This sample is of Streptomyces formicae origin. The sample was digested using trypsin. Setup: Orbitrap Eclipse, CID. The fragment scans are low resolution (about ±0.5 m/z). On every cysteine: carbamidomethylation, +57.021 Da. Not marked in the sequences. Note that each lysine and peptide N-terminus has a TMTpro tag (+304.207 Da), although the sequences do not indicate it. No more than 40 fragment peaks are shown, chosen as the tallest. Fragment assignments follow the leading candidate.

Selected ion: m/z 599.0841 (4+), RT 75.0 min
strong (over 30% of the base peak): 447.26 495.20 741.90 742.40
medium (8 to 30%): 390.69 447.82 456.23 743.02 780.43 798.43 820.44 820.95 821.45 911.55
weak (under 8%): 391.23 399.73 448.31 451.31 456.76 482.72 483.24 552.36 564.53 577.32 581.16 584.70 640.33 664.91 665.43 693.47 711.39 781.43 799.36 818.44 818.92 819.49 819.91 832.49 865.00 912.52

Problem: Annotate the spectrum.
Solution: 451.31 [y1], 456.23 [b6^2], 495.20 [y11^3], 552.36 [y2], 640.33 [b3], 664.91 [y9^2], 665.43 [y3], 711.39 [b4], 741.90 [y11^2], 780.43 [b5-18], 781.43 [b5-18 iso1], 798.43 [b5], 799.36 [b5 iso1], 821.45 [y5], 911.55 [b6], 912.52 [b6 iso1]

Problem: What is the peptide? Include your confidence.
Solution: DGYASLPGPLCHGVITK, probability 99%

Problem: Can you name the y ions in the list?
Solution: y1, y2, y3, y5, y9 and y11.

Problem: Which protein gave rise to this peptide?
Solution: N-acetylmuramoyl-L-alanine amidase domain-containing protein (KY5_5376c, A0A291QFY1), residues 63 to 79.

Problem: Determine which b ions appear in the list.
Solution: b3, b4, b5 and b6.

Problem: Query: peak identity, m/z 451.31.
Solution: You are looking at y1 at m/z 451.31, which corresponds to the last residue (K), charge 1+.